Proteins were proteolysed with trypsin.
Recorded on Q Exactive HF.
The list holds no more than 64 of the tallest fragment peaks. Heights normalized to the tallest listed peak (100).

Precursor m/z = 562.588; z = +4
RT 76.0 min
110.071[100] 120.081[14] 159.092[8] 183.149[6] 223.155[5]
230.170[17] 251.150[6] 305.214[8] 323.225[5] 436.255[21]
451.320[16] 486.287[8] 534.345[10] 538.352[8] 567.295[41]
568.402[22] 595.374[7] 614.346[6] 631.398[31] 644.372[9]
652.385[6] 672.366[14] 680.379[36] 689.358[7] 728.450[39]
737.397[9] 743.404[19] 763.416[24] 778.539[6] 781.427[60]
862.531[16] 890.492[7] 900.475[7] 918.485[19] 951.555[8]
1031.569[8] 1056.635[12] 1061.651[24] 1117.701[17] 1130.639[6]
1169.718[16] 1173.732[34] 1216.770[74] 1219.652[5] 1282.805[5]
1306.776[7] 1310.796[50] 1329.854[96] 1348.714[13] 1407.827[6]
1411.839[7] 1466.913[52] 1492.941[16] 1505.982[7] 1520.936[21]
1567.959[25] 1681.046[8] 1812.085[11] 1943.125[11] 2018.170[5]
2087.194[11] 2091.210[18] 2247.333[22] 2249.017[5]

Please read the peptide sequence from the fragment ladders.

With m/z 562.588 and charge 4+, the precursor has a neutral mass of 2246.323 Da.

The y series goes from the C-terminus, and its starting value is water plus a proton (19.018):
y1 451.320: +432.302 = K(+304.21)
y2 538.352: +87.032 = S
y3 595.374: +57.022 = G
y 862.531: +267.157 = an open gap
y 1117.701: +255.170 = a mass that would fit R + V
y 1216.770: +99.069 = V
y 1329.854: +113.084 = L/I
y 1466.913: +137.059 = H
y 1567.959: +101.046 = T
y 1681.046: +113.087 = L/I
y 1812.085: +131.039 = M
From the end of the y ladder to the whole peptide (MH+): 435.25 = M with the terminal +304.21

b series, read from the N-terminus, beginning at a proton (1.007):
b1 436.255: +435.248 = M with the terminal +304.21
b2 567.295: +131.040 = M
b3 680.379: +113.084 = L/I
b4 781.427: +101.048 = T
b5 918.485: +137.058 = H
b6 1031.569: +113.084 = L/I
b7 1130.639: +99.070 = V

What the steps support is [+304.2071]-MMLTHLV[255.170][267.157]GSK[+304.2071]; they leave the rest open. Any L could be I.

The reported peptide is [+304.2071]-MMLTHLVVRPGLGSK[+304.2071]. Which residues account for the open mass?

VR weighs 255.170, for the gap of 255.170.
PGL weighs 267.158, for the gap of 267.157.
Calculated mass 2246.325 Da; observed 2246.323 Da.

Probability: 99%
Fragment ions: 110.07: imm. H, 223.16: internal HL-28, 251.15: internal HL, 305.21: whole tag, 436.26: b1, 451.32: y1, 538.35: y2, 567.30: b2, 595.37: y3, 652.39: a3, 680.38: b3, 763.42: b4-18, 781.43: b4, 862.53: y6, 890.49: b14-17^2, 900.48: b5-18, 918.49: b5, 1031.57: b6, 1117.70: y8, 1130.64: b7, 1216.77: y9, 1329.85: y10, 1466.91: y11, 1567.96: y12, 1681.05: y13, 1812.09: y14, 2247.33: parent